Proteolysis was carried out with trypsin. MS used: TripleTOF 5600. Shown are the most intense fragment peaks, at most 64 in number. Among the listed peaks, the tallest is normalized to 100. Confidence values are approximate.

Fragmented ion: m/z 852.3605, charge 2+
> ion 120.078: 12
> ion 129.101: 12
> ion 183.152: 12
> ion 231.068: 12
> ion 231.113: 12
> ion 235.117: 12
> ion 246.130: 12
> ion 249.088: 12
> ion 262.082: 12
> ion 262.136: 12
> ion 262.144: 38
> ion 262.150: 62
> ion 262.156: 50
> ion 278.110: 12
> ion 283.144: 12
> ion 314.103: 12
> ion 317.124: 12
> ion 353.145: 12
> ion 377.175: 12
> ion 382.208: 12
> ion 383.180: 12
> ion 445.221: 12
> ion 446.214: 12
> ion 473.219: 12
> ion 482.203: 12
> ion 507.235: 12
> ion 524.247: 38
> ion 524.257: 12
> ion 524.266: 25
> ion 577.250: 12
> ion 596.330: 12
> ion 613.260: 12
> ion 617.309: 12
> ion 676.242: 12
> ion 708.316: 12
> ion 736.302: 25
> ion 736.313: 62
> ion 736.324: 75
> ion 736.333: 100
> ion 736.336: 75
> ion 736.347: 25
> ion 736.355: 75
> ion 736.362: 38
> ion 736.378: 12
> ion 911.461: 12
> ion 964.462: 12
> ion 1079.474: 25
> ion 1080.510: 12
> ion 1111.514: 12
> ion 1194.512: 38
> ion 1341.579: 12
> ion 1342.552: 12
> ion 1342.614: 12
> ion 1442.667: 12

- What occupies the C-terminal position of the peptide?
  R = arginine.

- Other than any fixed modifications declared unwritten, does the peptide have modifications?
  Yes, this peptide carries oxidation on M3.

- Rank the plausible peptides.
  GGM(+15.99)TFDDLDPDFDSR, firm

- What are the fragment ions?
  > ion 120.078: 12 [immonium F]
> ion 129.101: 12 [none]
> ion 183.152: 12 [none]
> ion 231.068: 12 [none]
> ion 231.113: 12 [none]
> ion 235.117: 12 [none]
> ion 246.130: 12 [none]
> ion 249.088: 12 [none]
> ion 262.082: 12 [b3]
> ion 262.136: 12 [none]
> ion 262.144: 38 [none]
> ion 262.150: 62 [y2]
> ion 262.156: 50 [none]
> ion 278.110: 12 [none]
> ion 283.144: 12 [none]
> ion 314.103: 12 [none]
> ion 317.124: 12 [none]
> ion 353.145: 12 [none]
> ion 377.175: 12 [y3]
> ion 382.208: 12 [none]
> ion 383.180: 12 [none]
> ion 445.221: 12 [none]
> ion 446.214: 12 [none]
> ion 473.219: 12 [none]
> ion 482.203: 12 [none]
> ion 507.235: 12 [none]
> ion 524.247: 38 [y4]
> ion 524.257: 12 [none]
> ion 524.266: 25 [none]
> ion 577.250: 12 [none]
> ion 596.330: 12 [none]
> ion 613.260: 12 [none]
> ion 617.309: 12 [none]
> ion 676.242: 12 [none]
> ion 708.316: 12 [none]
> ion 736.302: 25 [none]
> ion 736.313: 62 [none]
> ion 736.324: 75 [y6]
> ion 736.333: 100 [none]
> ion 736.336: 75 [none]
> ion 736.347: 25 [none]
> ion 736.355: 75 [none]
> ion 736.362: 38 [none]
> ion 736.378: 12 [none]
> ion 911.461: 12 [none]
> ion 964.462: 12 [none]
> ion 1079.474: 25 [y9]
> ion 1080.510: 12 [none]
> ion 1111.514: 12 [none]
> ion 1194.512: 38 [y10]
> ion 1341.579: 12 [y11]
> ion 1342.552: 12 [none]
> ion 1342.614: 12 [none]
> ion 1442.667: 12 [none]

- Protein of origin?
  NusG-like N-terminal domain-containing protein (CHLRE_06g284550v5, A0A2K3DPV0), residues 737 to 751.

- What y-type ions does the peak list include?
  y2, y3, y4, y6, y9, y10 and y11.

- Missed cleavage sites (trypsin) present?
  No site was missed.